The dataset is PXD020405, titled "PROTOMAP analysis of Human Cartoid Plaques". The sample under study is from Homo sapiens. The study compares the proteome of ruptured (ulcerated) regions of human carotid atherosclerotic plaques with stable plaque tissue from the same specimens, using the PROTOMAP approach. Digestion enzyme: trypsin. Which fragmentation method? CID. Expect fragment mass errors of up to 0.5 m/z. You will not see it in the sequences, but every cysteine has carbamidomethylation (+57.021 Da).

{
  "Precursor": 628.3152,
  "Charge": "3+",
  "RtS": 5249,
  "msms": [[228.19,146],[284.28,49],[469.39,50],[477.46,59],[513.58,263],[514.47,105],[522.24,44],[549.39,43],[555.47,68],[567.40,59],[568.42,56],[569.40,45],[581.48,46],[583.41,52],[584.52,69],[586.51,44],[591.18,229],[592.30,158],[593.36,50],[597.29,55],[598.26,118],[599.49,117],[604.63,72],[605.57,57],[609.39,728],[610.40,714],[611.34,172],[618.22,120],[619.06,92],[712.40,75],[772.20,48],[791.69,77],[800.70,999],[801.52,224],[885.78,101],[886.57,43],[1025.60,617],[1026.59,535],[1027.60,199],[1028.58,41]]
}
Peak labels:
228.19 → y2-H2O+
284.28 → b2+
522.24 → b9++
549.39 → y5+
586.51 → b10++
712.40 → y6+
772.20 → y13++
800.70 → y14++
885.78 → y15++
Call: LK[Acetyl]GTEDEVEKYSESVK
Estimated confidence: toss-up
Also possible: none in contention
Observed mass: 1881.924 Da